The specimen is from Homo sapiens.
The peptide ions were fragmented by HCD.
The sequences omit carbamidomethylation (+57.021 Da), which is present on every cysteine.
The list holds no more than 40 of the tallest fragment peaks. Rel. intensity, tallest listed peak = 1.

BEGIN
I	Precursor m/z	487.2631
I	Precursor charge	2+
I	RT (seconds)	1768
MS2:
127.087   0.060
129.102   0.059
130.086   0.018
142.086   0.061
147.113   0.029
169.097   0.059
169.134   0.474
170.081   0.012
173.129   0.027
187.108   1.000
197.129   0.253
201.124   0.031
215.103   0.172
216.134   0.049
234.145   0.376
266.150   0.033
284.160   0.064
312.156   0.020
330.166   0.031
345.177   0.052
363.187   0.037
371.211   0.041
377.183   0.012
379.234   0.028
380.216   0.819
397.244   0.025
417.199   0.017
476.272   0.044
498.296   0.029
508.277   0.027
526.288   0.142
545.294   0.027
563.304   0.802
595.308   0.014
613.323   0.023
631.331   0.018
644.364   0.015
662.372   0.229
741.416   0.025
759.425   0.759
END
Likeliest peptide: N(deam)VPVSLESK, near certain, 99%
Modifications: deamidation on N1
Elemental formula: C42H72N10O16
Precursor mass error: -1.2 ppm
Taxon: Homo sapiens
Observed mass: 972.512 Da
Order not fixed by the main ion series: N1-V2
Interpreted peaks: y1 at 147.11, y2 at 234.15, y3 at 363.19, y4 at 476.27, y5 at 563.30, y6 at 662.37, y7 at 759.43, y7(2+) at 380.22, b2 at 215.10, b3 at 312.16, y1-18 at 129.10, y1-17 at 130.09, y2-18 at 216.13, y3-18 at 345.18, y5-18 at 545.29, y6-18 at 644.36, y7-18 at 741.42, y7-18(2+) at 371.21, a2 at 187.11, a3 at 284.16, VP-28 internal at 169.13, SL-28 internal at 173.13, VP internal at 197.13, SL internal at 201.12, SLE internal at 330.17, PVSL internal at 397.24, SLES internal at 417.20, PVSLE internal at 526.29, PVSLES internal at 613.32